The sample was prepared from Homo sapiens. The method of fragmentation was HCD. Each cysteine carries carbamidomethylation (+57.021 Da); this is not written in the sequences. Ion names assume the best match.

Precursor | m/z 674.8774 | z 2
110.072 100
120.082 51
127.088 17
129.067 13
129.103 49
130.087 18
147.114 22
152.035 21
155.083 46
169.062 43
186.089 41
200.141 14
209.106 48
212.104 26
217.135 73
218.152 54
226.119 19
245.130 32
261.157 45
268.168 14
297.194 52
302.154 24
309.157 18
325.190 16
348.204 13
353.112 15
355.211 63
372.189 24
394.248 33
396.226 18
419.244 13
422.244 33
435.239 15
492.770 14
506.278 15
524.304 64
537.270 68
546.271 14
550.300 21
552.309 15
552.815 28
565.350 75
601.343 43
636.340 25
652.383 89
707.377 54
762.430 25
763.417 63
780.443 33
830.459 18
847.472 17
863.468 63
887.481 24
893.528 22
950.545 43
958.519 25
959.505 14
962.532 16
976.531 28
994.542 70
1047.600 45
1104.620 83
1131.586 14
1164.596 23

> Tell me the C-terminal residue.
K (lysine).

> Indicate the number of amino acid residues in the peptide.
Residues: 13.

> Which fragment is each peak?
- Imm-H, 110.072
- Imm-F, 120.082
- int PG-CO, 127.088
- y1-H2O, 129.103
- y1-NH3, 130.087
- y1, 147.114
- int PG, 155.083
- y2-H2O, 200.141
- int HA, 209.106
- int GPG, 212.104
- a2, 217.135
- y2, 218.152
- b2, 245.130
- int PGL, 268.168
- b3, 302.154
- int PGPG, 309.157
- int GPGL, 325.190
- int PLH, 348.204
- y3, 355.211
- int PGLQ, 396.226
- int PLHA, 419.244
- int PGPGL, 422.244
- int SPLH, 435.239
- y10²⁺, 524.304
- int PGPGLQ, 550.300
- y11²⁺, 552.815
- y5, 565.350
- y12²⁺, 601.343
- y6, 652.383
- y7-H2O, 762.430
- y7-NH3, 763.417
- y7, 780.443
- y8, 893.528
- y9, 950.545
- b10-H2O, 976.531
- b10, 994.542
- y10, 1047.600
- y11, 1104.620

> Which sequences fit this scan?
FPGPGLQSPLHAK
Reliability: 99%
Runners-up: n/a